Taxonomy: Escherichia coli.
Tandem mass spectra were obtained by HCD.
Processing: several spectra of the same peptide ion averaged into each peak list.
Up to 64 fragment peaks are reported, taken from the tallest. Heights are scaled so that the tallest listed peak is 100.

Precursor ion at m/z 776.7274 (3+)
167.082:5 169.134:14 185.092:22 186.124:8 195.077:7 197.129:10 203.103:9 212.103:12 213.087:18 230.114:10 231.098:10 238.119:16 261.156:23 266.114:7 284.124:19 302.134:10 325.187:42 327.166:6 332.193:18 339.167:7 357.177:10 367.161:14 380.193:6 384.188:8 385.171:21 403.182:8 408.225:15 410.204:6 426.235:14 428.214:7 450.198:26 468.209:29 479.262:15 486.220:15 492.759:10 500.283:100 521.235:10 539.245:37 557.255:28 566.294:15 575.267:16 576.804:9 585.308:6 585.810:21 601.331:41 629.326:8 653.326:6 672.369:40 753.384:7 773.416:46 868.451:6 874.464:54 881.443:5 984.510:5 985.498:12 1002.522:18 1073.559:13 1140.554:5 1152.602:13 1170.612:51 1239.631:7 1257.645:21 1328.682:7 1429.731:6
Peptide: ETATTAPVQTASPAQTTATPAAGGK
Chance of being right: 99%
Competing matches: -
Modifications: none
Chemical formula: C97H162N28O38
Calculated monoisotopic mass: 2327.1605 Da
Matched intensity: 79%
Fragment annotation: 167.08 internal SP-H2O | 169.13 internal PV-CO | 185.09 internal SP | 186.12 y2-H2O+ | 197.13 internal PV | 203.10 a2+ | 212.10 internal QT-H2O | 213.09 b2-H2O+ | 230.11 internal QT | 231.10 b2+ | 261.16 y3+ | 284.12 b3-H2O+ | 302.13 b3+ | 325.19 internal PVQ | 327.17 internal ASPA | 332.19 y4+ | 357.18 internal TASP | 384.19 internal SPAQ | 385.17 b4-H2O+ | 403.18 b4+ | 426.24 internal PVQT | 486.22 b5-H2O+ | 492.76 y11-H2O++ | 500.28 y6+ | 557.26 b6-H2O+ | 575.27 b6+ | 576.80 y13-H2O++ | 585.81 y13++ | 601.33 y7+ | 629.33 y14++ | 672.37 y8+ | 753.38 b8-H2O+ | 773.42 y9+ | 868.45 y19-H2O++ | 874.46 y10+ | 881.44 b9-H2O+ | 984.51 y11-H2O+ | 985.50 y11-NH3+ | 1002.52 y11+ | 1073.56 y12+ | 1140.55 b12-H2O+ | 1152.60 y13-H2O+ | 1170.61 y13+ | 1239.63 y14-H2O+ | 1257.65 y14+ | 1328.68 y15+ | 1429.73 y16+